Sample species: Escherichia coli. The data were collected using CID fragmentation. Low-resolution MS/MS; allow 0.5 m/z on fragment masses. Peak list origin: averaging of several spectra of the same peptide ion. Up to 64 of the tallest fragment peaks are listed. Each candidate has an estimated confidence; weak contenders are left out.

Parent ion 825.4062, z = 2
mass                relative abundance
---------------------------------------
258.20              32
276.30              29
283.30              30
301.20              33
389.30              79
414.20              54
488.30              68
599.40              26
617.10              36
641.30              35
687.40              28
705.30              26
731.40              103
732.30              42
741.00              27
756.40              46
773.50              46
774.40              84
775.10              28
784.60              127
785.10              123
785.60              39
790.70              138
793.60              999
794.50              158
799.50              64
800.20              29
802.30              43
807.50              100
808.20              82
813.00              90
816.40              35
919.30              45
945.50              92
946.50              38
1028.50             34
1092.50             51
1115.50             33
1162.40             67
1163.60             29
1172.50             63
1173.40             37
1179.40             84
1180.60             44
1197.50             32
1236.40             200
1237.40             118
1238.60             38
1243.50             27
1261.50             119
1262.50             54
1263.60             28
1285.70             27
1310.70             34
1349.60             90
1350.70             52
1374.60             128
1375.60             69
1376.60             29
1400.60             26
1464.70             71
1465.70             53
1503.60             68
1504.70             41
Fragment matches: 258.20: y2-H2O, 276.30: y2, 301.20: b3, 389.30: y3, 414.20: b4, 488.30: y4, 599.40: y5-H2O, 617.10: y5, 687.40: b7-H2O, 705.30: b7, 731.40: y6, 732.30: y6 isotope, 802.30: b8-H2O, 816.40: p-H2O++, 919.30: b9, 945.50: y8, 946.50: y8 isotope, 1092.50: y9, 1179.40: y10, 1180.60: y10 isotope, 1236.40: y11, 1237.40: y11 isotope, 1243.50: b12-H2O, 1261.50: b12, 1262.50: b12 isotope, 1349.60: y12, 1350.70: y12 isotope, 1374.60: b13, 1375.60: b13 isotope, 1464.70: y13, 1465.70: y13 isotope, 1503.60: b14, 1504.70: b14 isotope
Plausible peptides:
- GKDLGSM[Oxidation]DVNEVIEK 99%
Modifications: oxidation on M7
Formula: C68H116N18O27S
Calculated mass: 1648.7978 Da
Explained intensity: 43%
Cleavages seen: 12 of 14
Protein: Threonine--tRNA ligase (thrS, P0A8M3)
Location: 613-627
Organism: Escherichia coli
Order not shown by the fragments: G1-K2, D8-V9